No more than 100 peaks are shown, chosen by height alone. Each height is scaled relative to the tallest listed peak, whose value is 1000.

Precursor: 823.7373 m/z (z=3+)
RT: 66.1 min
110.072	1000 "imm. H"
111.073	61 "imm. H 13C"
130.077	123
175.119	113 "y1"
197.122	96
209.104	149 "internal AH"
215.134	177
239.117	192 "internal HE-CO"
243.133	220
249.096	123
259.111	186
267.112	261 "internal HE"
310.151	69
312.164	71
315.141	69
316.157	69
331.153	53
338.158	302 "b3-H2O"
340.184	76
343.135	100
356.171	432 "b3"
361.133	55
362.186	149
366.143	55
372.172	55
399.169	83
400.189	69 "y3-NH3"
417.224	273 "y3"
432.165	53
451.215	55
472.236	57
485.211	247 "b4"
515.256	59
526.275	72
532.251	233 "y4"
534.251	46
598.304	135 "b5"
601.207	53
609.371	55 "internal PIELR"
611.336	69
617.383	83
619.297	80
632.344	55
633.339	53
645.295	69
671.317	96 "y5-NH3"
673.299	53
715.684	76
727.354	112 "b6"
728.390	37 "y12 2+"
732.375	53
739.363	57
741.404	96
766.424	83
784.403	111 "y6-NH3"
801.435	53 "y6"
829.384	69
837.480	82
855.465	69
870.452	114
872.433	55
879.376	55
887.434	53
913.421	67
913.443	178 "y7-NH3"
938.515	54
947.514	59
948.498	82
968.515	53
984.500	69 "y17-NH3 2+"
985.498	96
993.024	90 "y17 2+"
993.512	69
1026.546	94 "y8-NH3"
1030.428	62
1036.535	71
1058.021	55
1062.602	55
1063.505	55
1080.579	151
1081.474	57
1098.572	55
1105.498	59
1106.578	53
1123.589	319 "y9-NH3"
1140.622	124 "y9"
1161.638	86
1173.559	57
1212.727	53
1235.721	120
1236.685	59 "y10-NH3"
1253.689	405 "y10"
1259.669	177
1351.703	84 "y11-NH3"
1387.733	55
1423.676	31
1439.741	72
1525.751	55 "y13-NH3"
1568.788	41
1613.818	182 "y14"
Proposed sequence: FAHELEEASSDLPIELRDNQR
Estimated confidence: high
Modified residues: none
Formula: C105H165N31O38
Calculated mass: 2468.1932 Da
Mass error: -1.3 ppm
Matched intensity: 51%
Source protein: NADH:ubiquinone reductase (non-electrogenic) (Cgl1465, Q79VG1)
Location: 443-463
Neutral mass: 2468.190 Da
Order not shown by the fragments: F1-H3, A8-S9, S10-D11, P13-E15, L16-R17, N19-Q20

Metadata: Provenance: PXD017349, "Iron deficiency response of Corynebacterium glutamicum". Sample origin: Corynebacterium glutamicum ATCC 13032. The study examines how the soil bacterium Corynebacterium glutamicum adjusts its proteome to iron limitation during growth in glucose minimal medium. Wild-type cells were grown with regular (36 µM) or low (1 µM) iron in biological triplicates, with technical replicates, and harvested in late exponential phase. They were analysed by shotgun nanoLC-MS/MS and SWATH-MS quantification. Recorded for this sample: strain: ATCC 13032; genotype: wild type; material: cells; medium: glucose minimal medium; time: late exponential phase; treatment: regular iron; dose: 36 µM iron. Cleavage enzyme: trypsin. Instrument used: TripleTOF 6600.